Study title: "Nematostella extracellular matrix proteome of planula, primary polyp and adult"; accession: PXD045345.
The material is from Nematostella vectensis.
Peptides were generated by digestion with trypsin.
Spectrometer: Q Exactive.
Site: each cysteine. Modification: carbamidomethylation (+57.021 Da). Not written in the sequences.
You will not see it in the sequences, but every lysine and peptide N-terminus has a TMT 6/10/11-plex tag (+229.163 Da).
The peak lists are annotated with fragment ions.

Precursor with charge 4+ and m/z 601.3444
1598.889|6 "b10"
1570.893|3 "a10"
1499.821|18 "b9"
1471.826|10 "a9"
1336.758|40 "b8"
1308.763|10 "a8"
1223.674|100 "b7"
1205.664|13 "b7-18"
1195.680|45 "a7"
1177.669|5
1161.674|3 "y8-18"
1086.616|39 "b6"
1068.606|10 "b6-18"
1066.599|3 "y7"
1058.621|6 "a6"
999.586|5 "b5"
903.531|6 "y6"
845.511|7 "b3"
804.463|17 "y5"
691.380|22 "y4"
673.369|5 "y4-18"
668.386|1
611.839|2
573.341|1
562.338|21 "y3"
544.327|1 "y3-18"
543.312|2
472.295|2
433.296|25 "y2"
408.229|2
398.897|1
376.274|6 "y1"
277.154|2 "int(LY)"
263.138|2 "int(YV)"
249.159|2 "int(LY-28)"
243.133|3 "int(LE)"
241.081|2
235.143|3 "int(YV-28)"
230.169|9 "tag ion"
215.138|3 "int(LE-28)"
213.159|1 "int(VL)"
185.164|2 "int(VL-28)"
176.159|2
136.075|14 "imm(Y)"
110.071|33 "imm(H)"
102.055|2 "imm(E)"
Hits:
#1 EKEPGSHLYVLEEGK (prob. 0.99)
Precursor mass error: +1.0 ppm | Cleavages seen: 11 of 14 | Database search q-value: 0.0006 | Source protein: cGMP-dependent protein kinase (NEMVEDRAFT_v1g244400, A7SCZ7) | Residues: 118-132 | Organism: Nematostella vectensis | Neutral mass: 2401.348 Da | Order not fixed by the main ion series: E1-E3, P4-G5